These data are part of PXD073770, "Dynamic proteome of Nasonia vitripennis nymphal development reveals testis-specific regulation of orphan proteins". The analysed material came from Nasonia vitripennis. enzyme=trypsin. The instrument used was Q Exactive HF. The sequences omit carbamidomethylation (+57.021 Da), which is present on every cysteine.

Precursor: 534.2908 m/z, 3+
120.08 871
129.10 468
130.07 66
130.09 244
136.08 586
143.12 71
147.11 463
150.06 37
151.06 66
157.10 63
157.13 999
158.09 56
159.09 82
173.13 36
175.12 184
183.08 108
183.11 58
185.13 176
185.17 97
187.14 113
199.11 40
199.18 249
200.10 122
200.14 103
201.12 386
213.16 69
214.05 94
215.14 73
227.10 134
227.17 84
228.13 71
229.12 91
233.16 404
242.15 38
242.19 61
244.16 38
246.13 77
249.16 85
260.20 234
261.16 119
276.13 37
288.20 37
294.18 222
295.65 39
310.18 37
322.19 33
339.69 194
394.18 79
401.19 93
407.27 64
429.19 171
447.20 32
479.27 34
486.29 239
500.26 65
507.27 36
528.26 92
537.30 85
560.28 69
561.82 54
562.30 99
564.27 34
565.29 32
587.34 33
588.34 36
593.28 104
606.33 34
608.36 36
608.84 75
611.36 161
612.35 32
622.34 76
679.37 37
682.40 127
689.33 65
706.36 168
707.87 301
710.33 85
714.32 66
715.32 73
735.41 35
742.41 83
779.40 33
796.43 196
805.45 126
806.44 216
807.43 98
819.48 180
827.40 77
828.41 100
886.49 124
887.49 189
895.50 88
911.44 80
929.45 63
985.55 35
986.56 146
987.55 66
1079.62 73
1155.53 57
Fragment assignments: y1 = 147.11 | y2 = 294.18 | y3 = 407.27 | y5 = 611.36 | y6 = 682.40 | y7 = 796.43 | y8 = 895.50 | y10 = 1079.62 | y11++ = 608.84 | b2 = 200.10 | b6 = 593.28 | b7 = 706.36 | y1-H2O = 129.10 | y1-NH3 = 130.09 | y7-NH3 = 779.40 | b2-NH3 = 183.08 | b7-NH3 = 689.33 | a6 = 565.29 | internal-AGF = 276.13 | internal-HAL = 322.19 | internal-NAHA = 394.18 | imm(F) = 120.08
Candidates, best first:
  AQNAHALVNAGFLFK | 99%
Formula: C74H113N21O19
Precursor error: -1.0 ppm
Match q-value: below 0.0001
Order taken from the database: A1-Q2, N3-A4, G11-F12